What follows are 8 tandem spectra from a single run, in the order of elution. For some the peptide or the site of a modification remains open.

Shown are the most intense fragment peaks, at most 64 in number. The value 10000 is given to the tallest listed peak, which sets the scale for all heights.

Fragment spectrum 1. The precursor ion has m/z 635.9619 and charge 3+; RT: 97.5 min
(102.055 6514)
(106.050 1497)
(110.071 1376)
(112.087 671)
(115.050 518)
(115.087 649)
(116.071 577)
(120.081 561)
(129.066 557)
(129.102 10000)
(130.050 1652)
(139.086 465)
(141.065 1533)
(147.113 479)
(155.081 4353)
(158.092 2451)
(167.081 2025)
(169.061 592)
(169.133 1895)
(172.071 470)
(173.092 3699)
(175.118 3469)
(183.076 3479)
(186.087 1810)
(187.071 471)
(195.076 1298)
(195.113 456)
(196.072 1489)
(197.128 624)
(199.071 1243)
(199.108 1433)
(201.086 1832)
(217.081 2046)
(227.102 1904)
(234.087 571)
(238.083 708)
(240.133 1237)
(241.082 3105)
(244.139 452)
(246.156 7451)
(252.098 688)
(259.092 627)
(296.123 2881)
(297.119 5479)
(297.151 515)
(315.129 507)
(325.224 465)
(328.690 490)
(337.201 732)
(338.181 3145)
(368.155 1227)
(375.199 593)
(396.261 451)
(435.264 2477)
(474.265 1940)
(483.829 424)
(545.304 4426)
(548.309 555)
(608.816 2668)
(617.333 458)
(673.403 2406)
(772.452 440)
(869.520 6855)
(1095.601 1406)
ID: EANANGSS(ph)PEPVKAVEAR [80%]; else EANANGS(ph)SPEPVKAVEAR [20%]
Same sequence; the site is what is uncertain.
Source protein: MAP7 domain-containing protein 1 (MAP7D1, Q3KQU3)
Peak labels for the first candidate: 175.118 (y1) | 246.156 (y2) | 375.199 (y3) | 474.265 (y4) | 545.304 (y5) | 673.403 (y6) | 337.201 (y6^2) | 869.520 (y8) | 435.264 (y8^2) | 1095.601 (y10) | 548.309 (y10^2) | 201.086 (b2) | 315.129 (b3) | 158.092 (y1-NH3) | 328.690 (y6-NH3^2) | 183.076 (b2-H2O) | 297.119 (b3-H2O) | 368.155 (b4-H2O) | 102.055 (a1) | 173.092 (a2) | 169.133 (internal-PV-CO) | 172.071 (internal-NG) | 186.087 (internal-AN) | 197.128 (internal-PV) | 199.108 (internal-PE-CO) | 227.102 (internal-PE) | 325.224 (internal-PVK) | 396.261 (internal-PVKA) | 112.087 (R-NH3 immonium)

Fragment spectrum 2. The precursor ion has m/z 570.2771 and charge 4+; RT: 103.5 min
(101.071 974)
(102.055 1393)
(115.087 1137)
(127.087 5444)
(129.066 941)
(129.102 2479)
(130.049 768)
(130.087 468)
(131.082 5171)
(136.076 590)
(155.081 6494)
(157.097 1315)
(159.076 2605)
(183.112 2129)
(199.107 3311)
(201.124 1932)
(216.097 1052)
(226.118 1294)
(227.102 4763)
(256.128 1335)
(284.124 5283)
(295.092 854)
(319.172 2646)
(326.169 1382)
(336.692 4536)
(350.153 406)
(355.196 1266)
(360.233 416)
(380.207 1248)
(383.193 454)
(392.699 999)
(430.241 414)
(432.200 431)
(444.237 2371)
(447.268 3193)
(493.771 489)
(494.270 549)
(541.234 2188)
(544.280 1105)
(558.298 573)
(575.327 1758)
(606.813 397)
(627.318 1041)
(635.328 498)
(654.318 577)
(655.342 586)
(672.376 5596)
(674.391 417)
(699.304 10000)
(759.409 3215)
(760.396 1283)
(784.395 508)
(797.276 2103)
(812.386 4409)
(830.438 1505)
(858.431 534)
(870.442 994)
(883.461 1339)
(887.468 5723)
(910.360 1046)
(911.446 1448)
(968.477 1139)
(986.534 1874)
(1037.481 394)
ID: SAAS(ph)REDLVGPEVGASPQSGRK [90%]; else S(ph)AASREDLVGPEVGASPQSGRK [5%]
Same sequence; the site is what is uncertain.
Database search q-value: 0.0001 | Source protein: Ras-specific guanine nucleotide-releasing factor RalGPS2 (RALGPS2, Q86X27)
Peak labels for the first candidate: 360.233 (y3) | 447.268 (y4) | 575.327 (y5) | 672.376 (y6) | 336.692 (y6^2) | 759.409 (y7) | 380.207 (y7^2) | 830.438 (y8) | 887.468 (y9) | 444.237 (y9^2) | 986.534 (y10) | 493.771 (y10^2) | 558.298 (y11^2) | 606.813 (y12^2) | 635.328 (y13^2) | 159.076 (b2) | 797.276 (b7) | 910.360 (b8) | 129.102 (y1-H2O) | 130.087 (y1-NH3) | 430.241 (y4-NH3) | 655.342 (y6-NH3) | 870.442 (y9-NH3) | 699.304 (b7-H3PO4) | 350.153 (b7-H3PO4^2) | 812.386 (b8-H3PO4) | 911.446 (b9-H3PO4) | 968.477 (b10-H3PO4) | 131.082 (a2) | 127.087 (internal-GP-CO) | 129.066 (internal-GA) | 155.081 (internal-GP) | 157.097 (internal-VG) | 199.107 (internal-PE-CO) | 216.097 (internal-QS) | 226.118 (internal-PQ) | 227.102 (internal-PE) | 256.128 (internal-ASP) | 284.124 (internal-GPE) | 326.169 (internal-PEV) | 383.193 (internal-VGPE) | 101.071 (Q immonium) | 102.055 (E immonium) | 494.270 (y10^2 isotope)

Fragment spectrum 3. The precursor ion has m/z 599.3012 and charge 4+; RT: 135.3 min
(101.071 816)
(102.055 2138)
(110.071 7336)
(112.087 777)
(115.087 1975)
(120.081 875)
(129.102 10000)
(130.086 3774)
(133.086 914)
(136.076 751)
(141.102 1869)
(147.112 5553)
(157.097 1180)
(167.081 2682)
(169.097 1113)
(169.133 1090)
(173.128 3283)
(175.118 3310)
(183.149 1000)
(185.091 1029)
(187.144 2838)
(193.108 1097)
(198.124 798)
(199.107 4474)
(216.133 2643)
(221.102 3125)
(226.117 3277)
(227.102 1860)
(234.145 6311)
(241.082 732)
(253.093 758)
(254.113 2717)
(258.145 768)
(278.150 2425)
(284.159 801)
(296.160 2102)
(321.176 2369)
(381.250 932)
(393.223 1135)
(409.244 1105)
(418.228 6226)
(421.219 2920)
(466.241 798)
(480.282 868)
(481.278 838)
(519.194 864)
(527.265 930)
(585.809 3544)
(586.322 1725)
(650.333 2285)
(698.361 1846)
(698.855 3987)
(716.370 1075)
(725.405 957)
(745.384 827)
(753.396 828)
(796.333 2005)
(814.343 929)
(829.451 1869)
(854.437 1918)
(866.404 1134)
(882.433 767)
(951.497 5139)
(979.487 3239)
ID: SLT(ph)HPPTIAPEGSRPQGGLPSSK [50%]; else S(ph)LTHPPTIAPEGSRPQGGLPSSK [50%]
Same sequence; the site is what is uncertain.
Source protein: Probable helicase senataxin (SETX, Q7Z333)
Peak labels for the first candidate: 147.112 (y1) | 234.145 (y2) | 321.176 (y3) | 418.228 (y4) | 585.809 (y12^2) | 650.333 (y13^2) | 698.855 (y14^2) | 466.241 (y14^3) | 519.194 (b4) | 814.343 (b7) | 129.102 (y1-H2O) | 130.086 (y1-NH3) | 216.133 (y2-H2O) | 284.159 (b3-H3PO4) | 421.219 (b4-H3PO4) | 716.370 (b7-H3PO4) | 796.333 (b7-H2O) | 829.451 (b8-H3PO4) | 866.404 (b16-H2O^2) | 173.128 (a2) | 141.102 (internal-AP-CO) | 157.097 (internal-PS-CO) | 167.081 (internal-PS-H2O) | 169.097 (internal-AP) | 185.091 (internal-PS) | 198.124 (internal-PQ-CO) | 199.107 (internal-PT) | 226.117 (internal-PQ) | 227.102 (internal-PE) | 278.150 (internal-PPT-H2O) | 296.160 (internal-PPT) | 409.244 (internal-PPTI) | 480.282 (internal-PPTIA) | 101.071 (Q immonium) | 102.055 (E immonium) | 110.071 (H immonium) | 112.087 (R-NH3 immonium)

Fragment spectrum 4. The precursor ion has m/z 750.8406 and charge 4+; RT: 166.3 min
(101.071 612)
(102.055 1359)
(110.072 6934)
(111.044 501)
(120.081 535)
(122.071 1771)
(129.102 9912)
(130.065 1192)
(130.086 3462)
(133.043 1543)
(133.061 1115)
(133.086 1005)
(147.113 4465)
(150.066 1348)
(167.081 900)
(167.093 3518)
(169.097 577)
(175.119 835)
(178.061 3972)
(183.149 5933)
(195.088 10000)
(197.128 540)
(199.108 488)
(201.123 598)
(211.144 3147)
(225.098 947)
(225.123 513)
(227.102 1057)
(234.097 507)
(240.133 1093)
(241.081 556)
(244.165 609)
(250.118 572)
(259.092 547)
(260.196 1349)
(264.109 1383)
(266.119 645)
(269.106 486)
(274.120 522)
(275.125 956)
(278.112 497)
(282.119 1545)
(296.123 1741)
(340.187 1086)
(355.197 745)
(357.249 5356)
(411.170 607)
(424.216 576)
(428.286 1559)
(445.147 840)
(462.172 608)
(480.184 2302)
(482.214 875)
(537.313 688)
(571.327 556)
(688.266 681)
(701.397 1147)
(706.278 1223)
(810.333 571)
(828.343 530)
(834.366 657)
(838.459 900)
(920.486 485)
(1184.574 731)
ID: GHSES(ph)PEKPLEGNTC(cam)LSQMHSWAPLK [95%]
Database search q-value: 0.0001 | Source protein: Sorting nexin-29 (SNX29, Q8TEQ0)
Peak labels: 147.113 (y1) | 260.196 (y2) | 357.249 (y3) | 428.286 (y4) | 701.397 (y6) | 838.459 (y7) | 195.088 (b2) | 282.119 (b3) | 129.102 (y1-H2O) | 130.086 (y1-NH3) | 264.109 (b3-H2O) | 480.184 (b5-H3PO4) | 706.278 (b7-H3PO4) | 834.366 (b8-H3PO4) | 167.093 (a2) | 169.097 (internal-AP) | 183.149 (internal-PL-CO) | 199.108 (internal-PE-CO) | 201.123 (internal-LS) | 211.144 (internal-PL) | 225.098 (internal-HS) | 227.102 (internal-PE) | 269.106 (internal-MH) | 274.120 (internal-C(cam)L) | 340.187 (internal-PLE) | 355.197 (internal-PEK) | 482.214 (internal-HSWA) | 101.071 (Q immonium) | 102.055 (E immonium) | 110.072 (H immonium) | 133.043 (C(cam) immonium)

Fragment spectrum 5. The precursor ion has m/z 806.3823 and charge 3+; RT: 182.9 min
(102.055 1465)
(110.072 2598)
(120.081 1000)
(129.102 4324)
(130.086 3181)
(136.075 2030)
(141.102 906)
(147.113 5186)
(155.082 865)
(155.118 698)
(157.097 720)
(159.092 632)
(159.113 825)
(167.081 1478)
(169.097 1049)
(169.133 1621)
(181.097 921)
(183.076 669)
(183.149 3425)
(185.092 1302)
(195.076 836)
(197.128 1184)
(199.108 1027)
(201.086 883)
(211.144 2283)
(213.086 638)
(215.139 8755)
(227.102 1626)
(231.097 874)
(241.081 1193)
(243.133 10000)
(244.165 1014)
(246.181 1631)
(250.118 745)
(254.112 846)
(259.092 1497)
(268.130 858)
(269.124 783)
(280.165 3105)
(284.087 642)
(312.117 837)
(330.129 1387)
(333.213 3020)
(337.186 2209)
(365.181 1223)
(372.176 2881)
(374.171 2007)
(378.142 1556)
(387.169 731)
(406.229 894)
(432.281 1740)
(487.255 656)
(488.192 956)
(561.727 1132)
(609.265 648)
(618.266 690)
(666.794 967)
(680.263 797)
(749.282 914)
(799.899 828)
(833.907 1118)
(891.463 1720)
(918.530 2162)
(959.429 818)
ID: IEEAPLS(ph)PSENDHPEFIVSVK [70%]; else IEEAPLSPS(ph)ENDHPEFIVSVK [20%]
Same sequence; the site is what is uncertain.
Source protein: Isoform 2 of X-box-binding protein 1 (XBP1, P17861-2)
Peak labels for the first candidate: 147.113 (y1) | 246.181 (y2) | 333.213 (y3) | 432.281 (y4) | 918.530 (y8) | 243.133 (b2) | 372.176 (b3) | 129.102 (y1-H2O) | 130.086 (y1-NH3) | 833.907 (y15-H3PO4^2) | 215.139 (a2) | 141.102 (internal-AP-CO) | 157.097 (internal-PS-CO) | 167.081 (internal-PS-H2O) | 169.097 (internal-AP) | 183.076 (internal-EA-H2O) | 183.149 (internal-PL-CO) | 185.092 (internal-PS) | 199.108 (internal-PE-CO) | 201.086 (internal-EA) | 211.144 (internal-PL) | 227.102 (internal-PE) | 231.097 (internal-EE-CO) | 241.081 (internal-EE-H2O) | 259.092 (internal-EE) | 312.117 (internal-EEA-H2O) | 330.129 (internal-EEA) | 374.171 (internal-PEF) | 378.142 (internal-PLS(ph)) | 487.255 (internal-PEFI) | 680.263 (internal-PSENDH) | 102.055 (E immonium) | 110.072 (H immonium) | 120.081 (F immonium)

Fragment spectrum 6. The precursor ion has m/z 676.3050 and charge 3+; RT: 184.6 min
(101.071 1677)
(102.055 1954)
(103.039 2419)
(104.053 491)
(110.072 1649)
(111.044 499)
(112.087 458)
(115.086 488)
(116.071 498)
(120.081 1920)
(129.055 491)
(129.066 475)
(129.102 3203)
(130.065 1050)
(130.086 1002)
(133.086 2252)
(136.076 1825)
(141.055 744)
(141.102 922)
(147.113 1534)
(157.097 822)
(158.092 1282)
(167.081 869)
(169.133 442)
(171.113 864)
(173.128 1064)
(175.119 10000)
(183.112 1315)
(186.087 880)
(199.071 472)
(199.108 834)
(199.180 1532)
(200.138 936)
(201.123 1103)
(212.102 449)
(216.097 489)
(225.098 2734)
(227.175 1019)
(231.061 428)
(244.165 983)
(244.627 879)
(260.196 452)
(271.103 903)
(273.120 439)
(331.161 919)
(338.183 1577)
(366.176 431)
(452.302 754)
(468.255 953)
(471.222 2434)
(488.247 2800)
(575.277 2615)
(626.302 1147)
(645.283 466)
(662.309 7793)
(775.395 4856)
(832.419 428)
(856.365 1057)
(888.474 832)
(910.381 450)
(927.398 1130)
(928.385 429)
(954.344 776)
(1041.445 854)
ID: LLSS(ph)NEDDANILSSPTDR [50%]; else LLS(ph)SNEDDANILSSPTDR [50%]
Same sequence; the site is what is uncertain.
Source protein: Mediator of RNA polymerase II transcription subunit 24 (MED24, O75448)
Peak labels for the first candidate: 175.119 (y1) | 488.247 (y4) | 244.627 (y4^2) | 575.277 (y5) | 662.309 (y6) | 775.395 (y7) | 888.474 (y8) | 227.175 (b2) | 954.344 (b8) | 158.092 (y1-NH3) | 273.120 (y2-NH3) | 471.222 (y4-NH3) | 645.283 (y6-NH3) | 856.365 (b8-H3PO4) | 927.398 (b9-H3PO4) | 1041.445 (b10-H3PO4) | 199.180 (a2) | 171.113 (internal-PT-CO) | 173.128 (internal-LS-CO) | 183.112 (internal-LS-H2O) | 186.087 (internal-AN) | 199.108 (internal-PT) | 201.123 (internal-LS) | 231.061 (internal-DD) | 102.055 (E immonium) | 112.087 (R-NH3 immonium)

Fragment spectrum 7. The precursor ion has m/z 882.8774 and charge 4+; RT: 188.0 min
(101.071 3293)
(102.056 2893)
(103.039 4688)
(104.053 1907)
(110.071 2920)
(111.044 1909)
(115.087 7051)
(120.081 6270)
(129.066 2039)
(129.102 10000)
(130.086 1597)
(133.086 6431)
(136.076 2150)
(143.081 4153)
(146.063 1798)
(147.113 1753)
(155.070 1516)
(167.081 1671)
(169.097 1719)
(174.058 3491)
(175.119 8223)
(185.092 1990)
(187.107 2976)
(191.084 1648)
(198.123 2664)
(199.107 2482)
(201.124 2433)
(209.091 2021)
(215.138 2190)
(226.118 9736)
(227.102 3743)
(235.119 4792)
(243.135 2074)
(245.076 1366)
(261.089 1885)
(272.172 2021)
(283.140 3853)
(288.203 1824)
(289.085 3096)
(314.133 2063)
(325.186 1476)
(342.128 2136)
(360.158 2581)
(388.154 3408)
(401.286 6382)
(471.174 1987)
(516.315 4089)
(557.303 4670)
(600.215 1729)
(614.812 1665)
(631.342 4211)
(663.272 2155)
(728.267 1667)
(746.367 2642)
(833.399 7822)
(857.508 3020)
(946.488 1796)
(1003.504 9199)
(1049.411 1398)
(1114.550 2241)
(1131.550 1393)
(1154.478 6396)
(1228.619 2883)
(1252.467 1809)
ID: (ac)-MDVAES(ph)PERDPHSPEDEEQPQGLSDDDILR [90%]; else (ac)-MDVAESPERDPHS(ph)PEDEEQPQGLSDDDILR [5%]
Same sequence; the site is what is uncertain.
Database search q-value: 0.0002 | Source protein: Zinc finger CCCH domain-containing protein 18 (ZC3H18, Q86VM9)
Peak labels for the first candidate: 175.119 (y1) | 288.203 (y2) | 401.286 (y3) | 516.315 (y4) | 631.342 (y5) | 746.367 (y6) | 833.399 (y7) | 946.488 (y8) | 1003.504 (y9) | 1228.619 (y11) | 614.812 (y11^2) | 174.058 (b1) | 289.085 (b2) | 388.154 (b3) | 1154.478 (b10-H3PO4) | 146.063 (a1) | 261.089 (a2) | 360.158 (a3) | 283.140 (internal-PQG) | 314.133 (internal-SPE) | 342.128 (internal-PED) | 471.174 (internal-PEDE) | 600.215 (internal-PEDEE) | 663.272 (internal-PHSPED) | 101.071 (Q immonium) | 102.056 (E immonium) | 104.053 (M immonium) | 110.071 (H immonium)

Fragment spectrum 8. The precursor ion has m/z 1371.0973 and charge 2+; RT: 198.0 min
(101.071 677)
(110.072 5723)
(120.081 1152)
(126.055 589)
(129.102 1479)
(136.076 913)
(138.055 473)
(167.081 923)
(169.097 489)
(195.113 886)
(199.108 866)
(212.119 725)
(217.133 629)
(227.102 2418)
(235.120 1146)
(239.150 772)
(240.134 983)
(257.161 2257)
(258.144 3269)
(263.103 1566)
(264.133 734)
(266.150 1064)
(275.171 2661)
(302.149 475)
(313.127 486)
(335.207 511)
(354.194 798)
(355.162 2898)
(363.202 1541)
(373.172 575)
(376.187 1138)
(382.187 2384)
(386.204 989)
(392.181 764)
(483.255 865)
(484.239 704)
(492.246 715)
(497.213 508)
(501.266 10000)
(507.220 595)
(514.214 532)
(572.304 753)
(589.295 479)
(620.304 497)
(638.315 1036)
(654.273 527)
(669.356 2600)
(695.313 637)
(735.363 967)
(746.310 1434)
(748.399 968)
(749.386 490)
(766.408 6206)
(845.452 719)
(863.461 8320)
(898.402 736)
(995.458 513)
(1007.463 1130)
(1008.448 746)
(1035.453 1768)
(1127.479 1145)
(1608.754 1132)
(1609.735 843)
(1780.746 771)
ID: FDIYDPFHPTDEAYS(ph)PPPAPEQK [75%]; else FDIYDPFHPT(ph)DEAYSPPPAPEQK [20%]
Same sequence; the site is what is uncertain.
Source protein: Splicing factor, arginine/serine-rich 19 (SCAF1, Q9H7N4)
Peak labels for the first candidate: 275.171 (y2) | 501.266 (y4) | 572.304 (y5) | 669.356 (y6) | 766.408 (y7) | 863.461 (y8) | 263.103 (b2) | 376.187 (b3) | 654.273 (b5) | 898.402 (b7) | 1035.453 (b8) | 129.102 (y1-H2O) | 257.161 (y2-H2O) | 258.144 (y2-NH3) | 386.204 (y3-H2O) | 483.255 (y4-H2O) | 484.239 (y4-NH3) | 748.399 (y7-H2O) | 749.386 (y7-NH3) | 845.452 (y8-H2O) | 746.310 (y13-NH3^2) | 1608.754 (y15-H3PO4) | 1780.746 (b15-H3PO4) | 1007.463 (a8) | 169.097 (internal-PA) | 195.113 (internal-PP) | 199.108 (internal-PT) | 227.102 (internal-PE) | 235.120 (internal-HP) | 266.150 (internal-PPA) | 355.162 (internal-PEQ) | 363.202 (internal-PPPA) | 382.187 (internal-PFH) | 392.181 (internal-DIY) | 492.246 (internal-PPAPE) | 497.213 (internal-DPFH) | 514.214 (internal-PTDEA) | 589.295 (internal-PPPAPE) | 620.304 (internal-PPAPEQ) | 695.313 (internal-PFHPTD) | 101.071 (Q immonium) | 110.072 (H immonium) | 120.081 (F immonium) | 136.076 (Y immonium)

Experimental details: The sample material stems from Homo sapiens. Sample details: health: multiple myeloma; strain: MM.1S; extract: phosphopeptide enrichment (Fe3+-IMAC). The sample was digested using trypsin. Setup: Q Exactive Plus, HCD.